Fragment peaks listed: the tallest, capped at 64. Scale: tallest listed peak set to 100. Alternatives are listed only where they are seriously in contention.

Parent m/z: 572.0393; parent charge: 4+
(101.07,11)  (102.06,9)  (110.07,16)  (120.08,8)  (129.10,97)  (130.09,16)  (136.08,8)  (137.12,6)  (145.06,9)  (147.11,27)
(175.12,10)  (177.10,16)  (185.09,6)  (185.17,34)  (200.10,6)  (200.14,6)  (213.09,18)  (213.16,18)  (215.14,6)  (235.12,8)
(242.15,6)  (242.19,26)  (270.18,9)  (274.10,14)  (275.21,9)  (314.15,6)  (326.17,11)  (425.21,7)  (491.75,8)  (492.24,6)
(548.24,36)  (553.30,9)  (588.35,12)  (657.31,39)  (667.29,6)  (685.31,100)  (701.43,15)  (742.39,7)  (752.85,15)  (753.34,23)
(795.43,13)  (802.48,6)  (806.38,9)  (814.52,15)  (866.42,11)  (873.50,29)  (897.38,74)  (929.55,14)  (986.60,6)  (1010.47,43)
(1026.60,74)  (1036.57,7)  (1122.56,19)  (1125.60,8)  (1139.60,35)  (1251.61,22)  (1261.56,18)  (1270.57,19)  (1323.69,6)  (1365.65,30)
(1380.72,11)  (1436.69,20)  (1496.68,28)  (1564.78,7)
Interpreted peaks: y_11 = 1270.57, y_13^2 +PH = 752.85, b_2 +LV = 213.16, a_2 = 185.17, imm Q = 101.07, imm H = 110.07
Hits:
1. LVVGGGQAVPHPC[Carbamidomethyl]QSHGGPQHR[Label:13C(6)15N(4)] (confidence 35%)
Neutral mass: 2284.128 Da

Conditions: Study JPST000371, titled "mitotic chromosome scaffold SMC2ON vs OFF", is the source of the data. Organism: Gallus gallus. The study compares the protein composition of mitotic chromosome scaffolds from chicken cells with the condensin subunit SMC2 switched on or off. It uses SILAC labelling so that both conditions are mixed and quantified within the same runs. The sample: material: mitotic chromosome scaffold; silac mix: SMC2 on versus SMC2 off. The digest was prepared with trypsin. MS used: LTQ Orbitrap Velos.